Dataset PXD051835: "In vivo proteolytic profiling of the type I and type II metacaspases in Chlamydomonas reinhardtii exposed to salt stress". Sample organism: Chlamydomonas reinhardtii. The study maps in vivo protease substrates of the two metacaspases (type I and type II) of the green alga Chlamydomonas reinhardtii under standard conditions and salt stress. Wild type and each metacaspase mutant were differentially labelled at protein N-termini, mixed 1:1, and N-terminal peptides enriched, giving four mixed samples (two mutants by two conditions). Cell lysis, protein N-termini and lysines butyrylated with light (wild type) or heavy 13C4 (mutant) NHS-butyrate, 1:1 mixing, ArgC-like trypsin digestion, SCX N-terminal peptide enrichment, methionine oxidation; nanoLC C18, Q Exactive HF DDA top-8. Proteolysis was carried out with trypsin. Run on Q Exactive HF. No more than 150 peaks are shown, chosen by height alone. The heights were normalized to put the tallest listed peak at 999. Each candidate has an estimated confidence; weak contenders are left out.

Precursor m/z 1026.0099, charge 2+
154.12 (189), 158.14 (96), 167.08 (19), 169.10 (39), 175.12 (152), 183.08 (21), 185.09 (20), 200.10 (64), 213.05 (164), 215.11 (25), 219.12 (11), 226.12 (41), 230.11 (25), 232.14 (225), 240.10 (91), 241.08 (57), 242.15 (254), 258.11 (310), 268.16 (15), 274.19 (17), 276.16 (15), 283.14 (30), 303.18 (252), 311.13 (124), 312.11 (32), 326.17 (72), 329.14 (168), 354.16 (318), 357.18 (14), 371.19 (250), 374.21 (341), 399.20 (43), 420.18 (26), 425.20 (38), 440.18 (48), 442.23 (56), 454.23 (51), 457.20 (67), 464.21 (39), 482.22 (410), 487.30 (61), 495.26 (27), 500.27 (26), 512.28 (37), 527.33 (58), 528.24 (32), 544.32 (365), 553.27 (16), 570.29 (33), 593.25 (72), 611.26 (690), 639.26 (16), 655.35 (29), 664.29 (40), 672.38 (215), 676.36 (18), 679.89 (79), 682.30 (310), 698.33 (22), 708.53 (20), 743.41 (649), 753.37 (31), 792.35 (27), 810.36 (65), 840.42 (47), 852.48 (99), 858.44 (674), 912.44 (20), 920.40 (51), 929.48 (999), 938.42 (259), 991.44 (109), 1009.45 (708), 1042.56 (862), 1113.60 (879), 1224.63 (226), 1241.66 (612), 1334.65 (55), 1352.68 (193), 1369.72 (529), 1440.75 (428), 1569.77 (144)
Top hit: (-17.03)-QELQEAQQALADAQGLAAGR (secure, 99%)
Modified residues: cyclisation to pyroglutamate on the N-terminus | Chemical formula: C85H139N27O32 | Precursor error: -1.3 ppm | Share of listed intensity explained: 89% | Bond coverage: 18 of 19 | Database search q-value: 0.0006 | Protein: Kinesin motor domain-containing protein (CHLRE_13g588600v5, A0A2K3D0X3) | Location: 1292-1311 | Species: Chlamydomonas reinhardtii
Peak assignments:
* 175.12 = y1
* 232.14 = y2
* 303.18 = y3
* 374.21 = y4
* 487.30 = y5
* 544.32 = y6
* 672.38 = y7
* 743.41 = y8
* 858.44 = y9
* 929.48 = y10
* 1042.56 = y11
* 1113.60 = y12
* 1241.66 = y13
* 1369.72 = y14
* 1440.75 = y15
* 241.08 = b2
* 354.16 = b3
* 482.22 = b4
* 611.26 = b5
* 682.30 = b6
* 810.36 = b7
* 938.42 = b8
* 1009.45 = b9
* 215.11 = y2-NH3
* 357.18 = y4-NH3
* 655.35 = y7-NH3
* 912.44 = y10-NH3
* 1224.63 = y13-NH3
* 1352.68 = y14-NH3
* 676.36 = y14-H2O++
* 464.21 = b4-H2O
* 593.25 = b5-H2O
* 664.29 = b6-H2O
* 792.35 = b7-H2O
* 920.40 = b8-H2O
* 991.44 = b9-H2O
* 326.17 = a3
* 454.23 = a4
* 200.10 = int AQ
* 230.11 = int QE-CO
* 240.10 = int QE-H2O
* 242.15 = int LQ
* 258.11 = int QE
* 311.13 = int QEA-H2O
* 329.14 = int QEA
* 371.19 = int ELQ
* 399.20 = int AQQA
* 442.23 = int LQEA
* 457.20 = int QEAQ